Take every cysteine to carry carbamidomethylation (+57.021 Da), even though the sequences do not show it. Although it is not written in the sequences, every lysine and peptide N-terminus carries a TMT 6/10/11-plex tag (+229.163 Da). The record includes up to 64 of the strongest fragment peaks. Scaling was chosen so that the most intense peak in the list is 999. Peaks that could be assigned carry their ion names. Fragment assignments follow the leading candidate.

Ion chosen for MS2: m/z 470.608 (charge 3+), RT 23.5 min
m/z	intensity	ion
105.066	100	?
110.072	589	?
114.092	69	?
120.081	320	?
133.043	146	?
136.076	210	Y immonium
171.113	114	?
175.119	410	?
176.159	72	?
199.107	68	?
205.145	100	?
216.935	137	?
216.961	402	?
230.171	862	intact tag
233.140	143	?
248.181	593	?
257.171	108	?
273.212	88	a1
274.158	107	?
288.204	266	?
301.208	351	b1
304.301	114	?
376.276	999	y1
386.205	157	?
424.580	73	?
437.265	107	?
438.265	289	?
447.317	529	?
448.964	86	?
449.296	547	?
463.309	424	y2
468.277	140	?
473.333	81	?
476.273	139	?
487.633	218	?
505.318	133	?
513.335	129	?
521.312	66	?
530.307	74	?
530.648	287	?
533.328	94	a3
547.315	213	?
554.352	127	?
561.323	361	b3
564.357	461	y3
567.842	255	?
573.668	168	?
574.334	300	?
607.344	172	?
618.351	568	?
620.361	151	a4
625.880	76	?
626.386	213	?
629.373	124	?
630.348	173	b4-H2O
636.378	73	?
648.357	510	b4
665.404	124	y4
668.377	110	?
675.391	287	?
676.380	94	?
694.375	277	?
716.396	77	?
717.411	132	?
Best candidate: APYSPTTSK
Match probability: 99%
Next best: none
Modifications: only the fixed ones | Molecular formula: C58[13C]8H106N12[15N]2O19 | Backbone bonds with an ion: 7 of 8 | From protein: Deubiquitinating protein VCPIP1 (Vcpip1, Q8CF97) | Position in protein: 764-772 | Protein's organism: Rattus norvegicus | Precursor neutral mass: 1408.802 Da | Order taken from the database: P2-Y3

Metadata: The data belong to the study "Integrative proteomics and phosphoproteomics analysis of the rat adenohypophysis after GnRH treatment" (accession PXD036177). The sample analysed here came from Rattus norvegicus. The proteins underwent trypsin digestion. The instrument was Q Exactive HF, and the fragmentation method was HCD.